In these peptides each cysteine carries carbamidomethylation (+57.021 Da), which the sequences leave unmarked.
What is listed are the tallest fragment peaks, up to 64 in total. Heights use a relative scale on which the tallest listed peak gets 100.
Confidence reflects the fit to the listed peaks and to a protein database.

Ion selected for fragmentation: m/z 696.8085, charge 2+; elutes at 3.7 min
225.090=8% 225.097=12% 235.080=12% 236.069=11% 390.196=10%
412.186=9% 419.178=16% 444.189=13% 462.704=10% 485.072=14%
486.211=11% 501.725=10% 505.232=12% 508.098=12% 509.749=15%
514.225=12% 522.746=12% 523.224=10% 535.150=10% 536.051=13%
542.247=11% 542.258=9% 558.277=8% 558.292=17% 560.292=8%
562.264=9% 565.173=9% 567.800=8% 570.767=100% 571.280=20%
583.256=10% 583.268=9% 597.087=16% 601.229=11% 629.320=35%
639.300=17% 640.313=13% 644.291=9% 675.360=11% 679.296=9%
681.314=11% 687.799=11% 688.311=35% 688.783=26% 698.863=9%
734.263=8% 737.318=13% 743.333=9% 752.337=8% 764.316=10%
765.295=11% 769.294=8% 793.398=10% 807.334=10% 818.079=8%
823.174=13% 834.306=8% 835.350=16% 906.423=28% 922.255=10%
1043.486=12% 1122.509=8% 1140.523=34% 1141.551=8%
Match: DHPHNYAPANEK (prob. 0.99)
Modifications: none
Chemical formula: C60H85N19O20
Monoisotopic mass: 1391.6218 Da
Backbone bonds with an ion: 7 of 11
Precursor neutral mass: 1391.602 Da
Termini: one end was not made by the enzyme
Order not shown by the fragments: N5-Y6, P8-A9, N10-K12
Fragment matches:
m/z 225.097: a2
m/z 235.080: b2-H2O
m/z 390.196: y3
m/z 558.292: y5
m/z 562.264: y10-NH3++
m/z 570.767: y10++
m/z 583.256: PHNYA internal
m/z 629.320: y6
m/z 639.300: y11++
m/z 687.799: precursor-H2O++
m/z 688.311: precursor-NH3++
m/z 764.316: b6
m/z 835.350: b7
m/z 906.423: y8
m/z 1043.486: y9
m/z 1122.509: y10-H2O
m/z 1140.523: y10

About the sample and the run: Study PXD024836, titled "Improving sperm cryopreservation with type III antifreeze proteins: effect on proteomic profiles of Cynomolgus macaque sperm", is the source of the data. The peptides result from digestion with trypsin. Measurements were performed with timsTOF Pro as the instrument.